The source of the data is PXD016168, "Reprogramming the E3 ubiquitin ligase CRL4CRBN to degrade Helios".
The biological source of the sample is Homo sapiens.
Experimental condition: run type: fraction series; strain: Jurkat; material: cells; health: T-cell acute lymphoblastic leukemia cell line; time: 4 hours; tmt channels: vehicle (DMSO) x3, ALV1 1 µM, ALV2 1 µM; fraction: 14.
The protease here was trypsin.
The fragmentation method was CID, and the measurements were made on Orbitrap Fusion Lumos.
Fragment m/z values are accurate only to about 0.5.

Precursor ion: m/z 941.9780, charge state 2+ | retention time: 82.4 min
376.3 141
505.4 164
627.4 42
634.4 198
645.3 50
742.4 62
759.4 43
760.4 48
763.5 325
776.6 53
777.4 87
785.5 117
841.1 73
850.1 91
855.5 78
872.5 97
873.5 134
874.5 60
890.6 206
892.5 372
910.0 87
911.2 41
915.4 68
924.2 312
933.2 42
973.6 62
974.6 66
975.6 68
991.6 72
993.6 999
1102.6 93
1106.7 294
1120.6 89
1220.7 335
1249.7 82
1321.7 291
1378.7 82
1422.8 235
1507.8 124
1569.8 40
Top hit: IAEFTTNLTEEEEK(tmt) (0.99)
Modified residues: a TMT 6/10/11-plex tag on K14 | Molecular formula: C79[13C]4H132N17[15N]O31 | Calculated mass: 1881.9410 Da | Error: +0.2 ppm | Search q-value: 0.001 | Taxon: Homo sapiens | Measured neutral mass: 1881.941 Da
Fragment ions:
376.3,y1
505.4,y2
634.4,y3
645.3,b6-H2O
759.4,b7-H2O
760.4,b7-NH3
763.5,y4
776.6,y11-H2O^2
777.4,b7
785.5,y11^2
841.1,y12-H2O^2
850.1,y12^2
872.5,b8-H2O
873.5,b8-NH3
890.6,b8
892.5,y5
933.2,precursor-H2O^2
973.6,b9-H2O
974.6,b9-NH3
975.6,y6-H2O
991.6,b9
993.6,y6
1102.6,b10-H2O
1106.7,y7
1120.6,b10
1220.7,y8
1249.7,b11
1321.7,y9
1378.7,b12
1422.8,y10
1507.8,b13
1569.8,y11